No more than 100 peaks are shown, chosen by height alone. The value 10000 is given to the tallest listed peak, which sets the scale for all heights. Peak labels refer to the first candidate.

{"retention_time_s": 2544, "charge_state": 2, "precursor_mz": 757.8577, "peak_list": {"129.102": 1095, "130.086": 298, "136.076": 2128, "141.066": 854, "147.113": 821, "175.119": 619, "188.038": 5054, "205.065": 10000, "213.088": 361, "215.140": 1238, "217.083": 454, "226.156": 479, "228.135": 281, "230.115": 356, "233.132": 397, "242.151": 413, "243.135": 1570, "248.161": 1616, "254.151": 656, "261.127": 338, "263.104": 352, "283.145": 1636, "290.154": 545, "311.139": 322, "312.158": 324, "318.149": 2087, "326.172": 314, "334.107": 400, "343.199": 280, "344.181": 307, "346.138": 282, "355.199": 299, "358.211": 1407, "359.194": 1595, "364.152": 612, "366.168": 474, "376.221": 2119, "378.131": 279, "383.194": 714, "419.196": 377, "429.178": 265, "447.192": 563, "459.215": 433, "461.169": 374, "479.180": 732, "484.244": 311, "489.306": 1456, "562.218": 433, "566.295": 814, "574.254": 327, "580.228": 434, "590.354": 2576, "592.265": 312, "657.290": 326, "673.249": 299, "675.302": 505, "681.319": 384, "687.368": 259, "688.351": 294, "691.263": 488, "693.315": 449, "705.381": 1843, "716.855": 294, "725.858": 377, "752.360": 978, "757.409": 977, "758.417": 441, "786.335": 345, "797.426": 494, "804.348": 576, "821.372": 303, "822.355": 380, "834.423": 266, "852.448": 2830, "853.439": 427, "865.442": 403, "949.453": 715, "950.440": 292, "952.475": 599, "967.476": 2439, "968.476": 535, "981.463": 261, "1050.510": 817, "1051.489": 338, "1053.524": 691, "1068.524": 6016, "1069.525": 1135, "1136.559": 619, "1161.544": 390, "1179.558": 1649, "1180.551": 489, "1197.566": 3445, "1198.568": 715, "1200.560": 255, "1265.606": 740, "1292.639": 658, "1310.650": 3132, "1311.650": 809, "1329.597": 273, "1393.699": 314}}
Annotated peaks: {"129.102": "y1-H2O", "130.086": "y1-NH3", "141.066": "b2-CH4SO", "147.113": "y1", "205.065": "b2", "215.140": "internal TL", "217.083": "internal TN[Deamidated]", "230.115": "internal QT", "233.132": "internal M[Oxidation]L-CO", "242.151": "internal LQ", "243.135": "internal LE", "248.161": "y2", "254.151": "b3-CH4SO", "261.127": "internal M[Oxidation]L", "263.104": "internal N[Deamidated]F", "290.154": "a3", "318.149": "b3", "326.172": "internal LET-H2O", "343.199": "internal TLQ", "344.181": "internal LET", "346.138": "internal TN[Deamidated]F-H2O", "358.211": "y3-H2O", "359.194": "y3-NH3", "364.152": "internal TN[Deamidated]F", "376.221": "y3", "378.131": "internal N[Deamidated]FN[Deamidated]", "383.194": "b4-CH4SO", "419.196": "a4", "429.178": "b4-H2O", "447.192": "b4", "479.180": "internal TN[Deamidated]FN[Deamidated]", "484.244": "y8^2", "489.306": "y4", "590.354": "y5", "687.368": "y6-H2O", "688.351": "y6-NH3", "705.381": "y6", "725.858": "precursor-CH4SO^2", "852.448": "y7", "967.476": "y8", "968.476": "y8 13C", "1050.510": "y9-H2O", "1051.489": "y9-NH3", "1068.524": "y9", "1069.525": "y9 13C", "1179.558": "y10-H2O", "1180.551": "y10-H2O 13C", "1197.566": "y10", "1198.568": "y10 13C", "1292.639": "y11-H2O", "1310.650": "y11", "1311.650": "y11 13C"}
First choice: GM[Oxidation]LETN[Deamidated]FN[Deamidated]TLQTK
Conf.: 98%
Explained intensity: 69%
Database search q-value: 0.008
Observed mass: 1513.701 Da
Residues the ladder does not order: G1-M2

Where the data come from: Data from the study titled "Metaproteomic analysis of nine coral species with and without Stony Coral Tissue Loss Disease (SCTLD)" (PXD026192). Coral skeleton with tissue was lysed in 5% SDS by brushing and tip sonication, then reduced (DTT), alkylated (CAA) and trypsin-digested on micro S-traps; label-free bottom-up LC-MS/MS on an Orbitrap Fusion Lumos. The protease used was trypsin. What were the spectra measured on? Orbitrap Fusion Lumos.